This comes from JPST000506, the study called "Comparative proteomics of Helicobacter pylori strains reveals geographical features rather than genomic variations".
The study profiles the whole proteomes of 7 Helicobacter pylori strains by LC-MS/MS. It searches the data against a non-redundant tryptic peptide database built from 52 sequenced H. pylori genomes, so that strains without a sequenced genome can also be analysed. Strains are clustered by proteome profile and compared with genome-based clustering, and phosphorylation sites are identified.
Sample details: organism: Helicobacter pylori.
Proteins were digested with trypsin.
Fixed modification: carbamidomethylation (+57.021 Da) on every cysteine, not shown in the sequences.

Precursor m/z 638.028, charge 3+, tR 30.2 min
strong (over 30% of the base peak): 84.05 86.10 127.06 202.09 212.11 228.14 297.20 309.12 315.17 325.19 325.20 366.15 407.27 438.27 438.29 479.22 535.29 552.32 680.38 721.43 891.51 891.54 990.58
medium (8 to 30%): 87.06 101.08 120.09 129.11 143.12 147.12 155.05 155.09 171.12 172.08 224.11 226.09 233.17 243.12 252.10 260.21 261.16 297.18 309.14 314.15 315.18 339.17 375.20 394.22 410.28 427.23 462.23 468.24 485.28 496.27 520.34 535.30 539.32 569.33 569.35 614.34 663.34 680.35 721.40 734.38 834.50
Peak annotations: b3-NH3 at 252.10; b4-NH3 at 309.12; b5-NH3 at 366.15; y3 at 407.27; b6-NH3 at 479.22; y4 at 520.34; y6 at 721.43; y7 at 834.50; y8 at 891.54; y9 at 990.58
Candidates, best first:
1. GNPGGLLNQAVGLSNLFIK (confidence 90%)
Mods: none | Elemental formula: C86H142N24O25 | Monoisotopic mass: 1911.0578 Da | Explained intensity: 18% | Backbone bonds with an ion: 6 of 18 | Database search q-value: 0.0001 | Neutral mass: 1911.062 Da